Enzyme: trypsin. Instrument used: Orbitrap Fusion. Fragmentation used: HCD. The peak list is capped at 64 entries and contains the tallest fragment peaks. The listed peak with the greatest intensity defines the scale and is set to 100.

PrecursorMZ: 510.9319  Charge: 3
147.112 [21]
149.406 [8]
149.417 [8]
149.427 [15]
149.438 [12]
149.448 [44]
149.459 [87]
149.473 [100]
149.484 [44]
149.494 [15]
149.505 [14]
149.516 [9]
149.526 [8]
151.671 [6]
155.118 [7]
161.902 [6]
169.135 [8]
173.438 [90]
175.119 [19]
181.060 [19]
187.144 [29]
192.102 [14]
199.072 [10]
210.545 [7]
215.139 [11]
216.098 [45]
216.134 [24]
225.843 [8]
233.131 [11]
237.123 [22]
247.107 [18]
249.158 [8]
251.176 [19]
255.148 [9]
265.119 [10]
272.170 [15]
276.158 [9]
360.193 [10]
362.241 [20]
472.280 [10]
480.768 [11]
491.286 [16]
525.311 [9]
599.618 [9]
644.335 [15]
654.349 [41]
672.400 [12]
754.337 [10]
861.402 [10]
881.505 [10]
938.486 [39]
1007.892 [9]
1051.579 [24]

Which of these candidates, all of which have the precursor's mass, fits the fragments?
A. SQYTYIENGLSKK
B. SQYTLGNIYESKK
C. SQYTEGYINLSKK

The answer is B, SQYTLGNIYESKK.

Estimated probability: 99%
Fragment matches:
- 147.11: y1
- 362.24: y3
- 491.29: y4
- 654.35: y5
- 938.49: y8
- 1051.58: y9
- 216.10: b2
- 199.07: b2-NH3